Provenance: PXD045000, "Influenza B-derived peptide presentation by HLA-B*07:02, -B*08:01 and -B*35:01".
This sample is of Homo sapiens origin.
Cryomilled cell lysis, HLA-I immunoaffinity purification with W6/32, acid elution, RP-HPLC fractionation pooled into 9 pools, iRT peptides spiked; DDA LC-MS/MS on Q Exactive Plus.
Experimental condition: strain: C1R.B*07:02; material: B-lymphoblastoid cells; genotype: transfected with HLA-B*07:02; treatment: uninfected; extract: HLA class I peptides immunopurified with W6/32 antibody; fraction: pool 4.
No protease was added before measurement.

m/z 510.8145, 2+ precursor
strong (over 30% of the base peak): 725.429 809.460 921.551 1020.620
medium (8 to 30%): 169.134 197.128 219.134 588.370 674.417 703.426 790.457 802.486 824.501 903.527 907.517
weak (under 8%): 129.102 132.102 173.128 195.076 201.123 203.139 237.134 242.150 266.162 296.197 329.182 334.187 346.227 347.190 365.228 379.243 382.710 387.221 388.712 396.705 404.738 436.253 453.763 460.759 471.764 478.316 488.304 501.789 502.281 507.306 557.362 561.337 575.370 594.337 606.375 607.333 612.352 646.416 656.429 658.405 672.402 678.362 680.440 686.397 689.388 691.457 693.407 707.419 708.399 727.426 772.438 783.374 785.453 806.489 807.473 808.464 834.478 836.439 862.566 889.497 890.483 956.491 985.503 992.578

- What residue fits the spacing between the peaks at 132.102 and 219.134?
  gap=87.032; residue=serine (S); residue mass=87.032

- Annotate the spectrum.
  y1 at 132.10 | y2 at 219.13 | y3 at 347.19 | y5 at 588.37 | y6 at 725.43 | y7 at 824.50 | y8 at 921.55 | b2 at 197.13 | b3 at 296.20 | b7 at 802.49 | y2-H2O at 201.12 | y3-H2O at 329.18 | y6-H2O at 707.42 | y6-NH3 at 708.40 | y7-H2O at 806.49 | y7-NH3 at 807.47 | b6-H2O at 656.43 | a2 at 169.13 | precursor at 1020.62 | int. VH at 237.13 | int. LQ at 242.15 | int. HK at 266.16 | int. PVH at 334.19 | int. VHK at 365.23 | int. HKL at 379.24 | int. VHKL at 478.32 | int. HKLQ at 507.31 | int. PVHKL at 575.37 | int. PVHKLQ at 703.43

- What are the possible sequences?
  VPVHKLQSL, probability 99%

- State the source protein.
  Protein lin-7 homolog A (LIN7A, O14910), residues 45 to 53.

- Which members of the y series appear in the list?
  y1, y2, y3, y5, y6, y7 and y8.

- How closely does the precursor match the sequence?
  Calc. m/z 510.8137, error +1.6 ppm.

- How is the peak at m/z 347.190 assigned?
  The peak at m/z 347.190 belongs to y3, i.e. the last 3 residues (QSL), charge 1+.